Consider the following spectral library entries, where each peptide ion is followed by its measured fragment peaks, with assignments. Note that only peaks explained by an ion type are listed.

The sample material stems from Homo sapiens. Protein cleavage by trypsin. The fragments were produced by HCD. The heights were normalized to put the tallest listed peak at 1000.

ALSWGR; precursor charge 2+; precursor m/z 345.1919
157.134|474 a2
158.093|27 y1-NH3
159.092|20 imm W
175.120|66 y1
185.129|111 b2
215.115|55 y2-NH3
232.141|92 y2
246.125|75 internal SW-CO
274.119|51 internal SW
401.195|15 y3-NH3
418.221|152 y3
487.244|33 y4-H2O
488.228|34 y4-NH3
505.253|1000 y4
600.329|28 y5-H2O
618.337|44 y5
How sure: 99%